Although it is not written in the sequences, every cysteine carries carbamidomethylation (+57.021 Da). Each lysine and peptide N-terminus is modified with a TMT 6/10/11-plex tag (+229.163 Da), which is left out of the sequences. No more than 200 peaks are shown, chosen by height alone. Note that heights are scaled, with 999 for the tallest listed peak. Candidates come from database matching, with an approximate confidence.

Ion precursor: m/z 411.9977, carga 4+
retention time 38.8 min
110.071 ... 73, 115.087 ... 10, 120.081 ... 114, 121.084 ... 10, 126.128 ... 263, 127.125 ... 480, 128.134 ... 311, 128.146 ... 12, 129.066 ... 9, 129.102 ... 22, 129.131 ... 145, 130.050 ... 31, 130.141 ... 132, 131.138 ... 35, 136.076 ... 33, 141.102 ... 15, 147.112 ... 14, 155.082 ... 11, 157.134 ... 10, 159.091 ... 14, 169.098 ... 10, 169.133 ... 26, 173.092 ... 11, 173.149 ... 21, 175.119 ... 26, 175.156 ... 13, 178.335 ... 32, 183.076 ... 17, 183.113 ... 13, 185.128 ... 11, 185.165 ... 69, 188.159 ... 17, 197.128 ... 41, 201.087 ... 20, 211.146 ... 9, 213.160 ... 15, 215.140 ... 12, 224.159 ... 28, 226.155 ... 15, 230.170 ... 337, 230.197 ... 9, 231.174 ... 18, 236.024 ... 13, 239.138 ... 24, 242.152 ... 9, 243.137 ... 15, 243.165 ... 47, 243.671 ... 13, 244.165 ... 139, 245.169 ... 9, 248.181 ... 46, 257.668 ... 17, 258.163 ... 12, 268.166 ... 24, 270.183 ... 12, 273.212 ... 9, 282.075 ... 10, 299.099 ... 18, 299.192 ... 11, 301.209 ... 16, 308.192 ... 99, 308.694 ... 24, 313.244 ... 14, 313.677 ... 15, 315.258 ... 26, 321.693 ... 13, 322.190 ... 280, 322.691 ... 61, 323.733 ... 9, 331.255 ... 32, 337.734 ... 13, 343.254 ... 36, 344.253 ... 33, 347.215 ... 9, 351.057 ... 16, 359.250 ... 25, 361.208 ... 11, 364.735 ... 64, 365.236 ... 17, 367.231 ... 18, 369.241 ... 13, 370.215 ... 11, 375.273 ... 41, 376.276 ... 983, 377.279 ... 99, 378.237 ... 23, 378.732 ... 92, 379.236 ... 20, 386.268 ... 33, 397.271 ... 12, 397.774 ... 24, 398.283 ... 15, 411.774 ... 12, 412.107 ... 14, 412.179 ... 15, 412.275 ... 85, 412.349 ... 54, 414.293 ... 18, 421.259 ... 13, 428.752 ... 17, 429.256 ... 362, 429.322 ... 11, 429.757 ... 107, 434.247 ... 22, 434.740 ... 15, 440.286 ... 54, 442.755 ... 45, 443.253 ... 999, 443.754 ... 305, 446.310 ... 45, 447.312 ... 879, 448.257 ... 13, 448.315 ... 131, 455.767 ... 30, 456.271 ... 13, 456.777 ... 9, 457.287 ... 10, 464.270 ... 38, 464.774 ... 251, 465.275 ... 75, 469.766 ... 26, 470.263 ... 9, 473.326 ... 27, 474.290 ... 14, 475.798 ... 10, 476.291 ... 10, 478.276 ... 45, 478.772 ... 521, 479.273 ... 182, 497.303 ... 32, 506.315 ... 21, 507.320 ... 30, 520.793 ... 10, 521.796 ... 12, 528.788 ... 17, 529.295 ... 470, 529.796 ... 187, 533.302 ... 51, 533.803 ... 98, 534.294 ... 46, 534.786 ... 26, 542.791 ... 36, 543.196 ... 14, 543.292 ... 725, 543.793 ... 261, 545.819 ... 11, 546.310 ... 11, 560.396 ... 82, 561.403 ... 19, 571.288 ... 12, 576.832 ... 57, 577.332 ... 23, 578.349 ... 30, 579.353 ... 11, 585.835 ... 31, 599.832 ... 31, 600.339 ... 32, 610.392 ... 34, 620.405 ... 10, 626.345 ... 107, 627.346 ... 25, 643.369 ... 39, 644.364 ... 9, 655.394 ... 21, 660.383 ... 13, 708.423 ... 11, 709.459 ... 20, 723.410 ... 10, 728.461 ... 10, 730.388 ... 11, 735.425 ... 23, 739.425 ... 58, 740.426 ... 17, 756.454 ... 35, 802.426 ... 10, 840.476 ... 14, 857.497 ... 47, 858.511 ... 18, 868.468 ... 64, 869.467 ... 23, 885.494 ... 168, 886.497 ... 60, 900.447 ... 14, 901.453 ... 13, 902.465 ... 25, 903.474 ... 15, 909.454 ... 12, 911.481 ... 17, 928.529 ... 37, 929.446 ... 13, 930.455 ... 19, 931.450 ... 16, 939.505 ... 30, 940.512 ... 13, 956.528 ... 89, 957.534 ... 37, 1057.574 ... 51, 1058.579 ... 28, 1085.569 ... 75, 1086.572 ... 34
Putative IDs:
1. RQELEAELAK: 0.99
Molecular formula: C66[13C]8H127N17[15N]2O22 | Calculated monoisotopic mass: 1643.9612 Da | Mass error: +0.3 ppm | Intensity explained: 66% | Species: Homo sapiens
Peak annotations: 376.276 [y1] | 447.312 [y2] | 224.159 [y2^2] | 560.396 [y3] | 386.268 [b1] | 257.668 [b2^2] | 643.369 [b3] | 322.190 [b3^2] | 756.454 [b4] | 378.732 [b4^2] | 885.494 [b5] | 443.253 [b5^2] | 956.528 [b6] | 478.772 [b6^2] | 1085.569 [b7] | 543.292 [b7^2] | 599.832 [b8^2] | 359.250 [y1-NH3] | 497.303 [b2-NH3] | 626.345 [b3-NH3] | 313.677 [b3-NH3^2] | 739.425 [b4-NH3] | 370.215 [b4-NH3^2] | 868.468 [b5-NH3] | 434.247 [b5-H2O^2] | 434.740 [b5-NH3^2] | 939.505 [b6-NH3] | 469.766 [b6-H2O^2] | 534.294 [b7-H2O^2] | 534.786 [b7-NH3^2] | 728.461 [a4] | 857.497 [a5] | 1057.574 [a7] | 157.134 [LA-CO internal] | 173.092 [EA-CO internal] | 183.076 [EA-H2O internal] | 185.128 [LA internal] | 201.087 [EA internal] | 230.170 [whole tag] | 126.128 [reporter ion] | 127.125 [reporter ion] | 128.134 [reporter ion] | 129.131 [reporter ion] | 130.141 [reporter ion] | 131.138 [reporter ion] | 231.174 [whole tag 13C] | 322.691 [b3^2 13C] | 377.279 [y1 13C] | 379.236 [b4^2 13C] | 443.754 [b5^2 13C] | 448.315 [y2 13C] | 470.263 [b6-H2O^2 13C] | 479.273 [b6^2 13C] | 543.793 [b7^2 13C] | 561.403 [y3 13C] | 600.339 [b8^2 13C] | 627.346 [b3-NH3 13C] | 740.426 [b4-NH3 13C] | 869.467 [b5-NH3 13C] | 886.497 [b5 13C] | 940.512 [b6-NH3 13C] | 957.534 [b6 13C] | 1058.579 [a7 13C] | 1086.572 [b7 13C]

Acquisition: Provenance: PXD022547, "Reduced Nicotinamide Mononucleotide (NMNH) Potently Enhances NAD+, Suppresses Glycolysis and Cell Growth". In terms of species, the sample is from Homo sapiens. Sample conditions: material: cultured cells. Digestion enzyme: trypsin. Acquisition: HCD on Orbitrap Fusion Lumos.